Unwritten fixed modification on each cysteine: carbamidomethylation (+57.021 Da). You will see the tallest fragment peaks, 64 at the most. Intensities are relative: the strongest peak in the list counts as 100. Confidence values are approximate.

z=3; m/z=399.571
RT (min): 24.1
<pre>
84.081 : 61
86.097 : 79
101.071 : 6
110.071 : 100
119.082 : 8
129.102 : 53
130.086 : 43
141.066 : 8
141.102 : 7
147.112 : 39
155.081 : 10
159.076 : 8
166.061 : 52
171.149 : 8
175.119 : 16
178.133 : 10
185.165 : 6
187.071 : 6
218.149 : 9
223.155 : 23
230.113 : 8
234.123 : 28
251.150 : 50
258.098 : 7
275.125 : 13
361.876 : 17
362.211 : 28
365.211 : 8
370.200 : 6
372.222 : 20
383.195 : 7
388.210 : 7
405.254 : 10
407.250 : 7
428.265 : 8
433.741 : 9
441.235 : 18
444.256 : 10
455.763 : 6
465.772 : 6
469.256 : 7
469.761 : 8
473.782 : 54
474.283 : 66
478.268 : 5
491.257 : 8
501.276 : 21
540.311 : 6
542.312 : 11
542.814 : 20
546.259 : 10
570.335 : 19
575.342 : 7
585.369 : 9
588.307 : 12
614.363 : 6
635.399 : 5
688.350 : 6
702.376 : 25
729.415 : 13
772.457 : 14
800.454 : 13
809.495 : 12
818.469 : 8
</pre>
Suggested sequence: IHHLRPAPGAK 0.99
Modified residues: none
Chemical formula: C54H89N19O12
Calculated monoisotopic mass: 1195.6938 Da
Share of listed intensity explained: 51%
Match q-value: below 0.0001
From protein: Large ribosomal subunit protein uL15 (rplO, A0A9R0NRC2)
Protein positions: 6-16
Residues whose order the peaks leave open: L4-R5, P6-A7, P8-G9
Annotated peaks:
mz,ion
84.081,Imm-K-NH3
86.097,Imm-L/I
110.071,Imm-H
129.102,y1-H2O
130.086,y1-NH3
147.112,y1
218.149,y2
223.155,a2
251.150,b2
361.876,y10+++
370.200,b3-H2O
372.222,y4
388.210,b3
405.254,y8++
407.250,int HLR
473.782,y9++
540.311,y6
542.312,y10++
809.495,y8

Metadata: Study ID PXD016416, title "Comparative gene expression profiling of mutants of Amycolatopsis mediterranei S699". The origin of the sample is Amycolatopsis mediterranei S699. Cleaved with trypsin. Spectrometer: Q Exactive.